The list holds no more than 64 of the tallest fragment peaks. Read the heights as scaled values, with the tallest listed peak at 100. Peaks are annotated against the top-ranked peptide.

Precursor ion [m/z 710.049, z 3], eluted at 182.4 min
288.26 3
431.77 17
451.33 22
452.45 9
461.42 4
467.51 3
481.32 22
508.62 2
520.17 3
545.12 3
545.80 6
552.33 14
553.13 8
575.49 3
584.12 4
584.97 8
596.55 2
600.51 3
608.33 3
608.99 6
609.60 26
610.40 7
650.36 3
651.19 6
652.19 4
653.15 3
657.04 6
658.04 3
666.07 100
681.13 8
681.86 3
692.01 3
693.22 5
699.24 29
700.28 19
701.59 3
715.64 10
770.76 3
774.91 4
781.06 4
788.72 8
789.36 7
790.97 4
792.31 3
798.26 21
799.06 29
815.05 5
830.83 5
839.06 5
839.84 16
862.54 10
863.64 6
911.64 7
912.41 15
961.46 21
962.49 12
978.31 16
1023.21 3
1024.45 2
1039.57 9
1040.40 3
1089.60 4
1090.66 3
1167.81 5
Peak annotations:
| m/z | ion |
|---|---|
| 288.26 | y2 |
| 431.77 | b6++ |
| 451.33 | y3 |
| 481.32 | b7++ |
| 552.33 | y4 |
| 609.60 | b9++ |
| 666.07 | b10++ |
| 699.24 | y5 |
| 715.64 | b11++ |
| 798.26 | y6 |
| 839.84 | b13++ |
| 862.54 | b6 |
| 863.64 | b6 13C |
| 911.64 | y7 |
| 961.46 | b7 |
| 962.49 | b7 13C |
| 1039.57 | y8 |
| 1040.40 | y8 13C |
| 1089.60 | b8 |
| 1090.66 | b8 13C |
| 1167.81 | y9 |
Leading candidate: (+229.16)-DVMTDAVQQLVFTYLR - 0.99
Mods: a TMT 6/10/11-plex tag on the N-terminus; Formula: C93[13C]4H155N22[15N]O28S; Share of listed intensity explained: 59%; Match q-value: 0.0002; Species: Paratrimastix pyriformis

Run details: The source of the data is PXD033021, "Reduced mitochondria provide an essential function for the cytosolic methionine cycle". Sample: Paratrimastix pyriformis. Sample conditions: material: cells; tmt channels: differential centrifugation subcellular fractions (LOPIT). The enzyme used for digestion was trypsin. Run on Orbitrap Fusion, fragmented with CID. Low-resolution MS/MS; allow 0.5 m/z on fragment masses.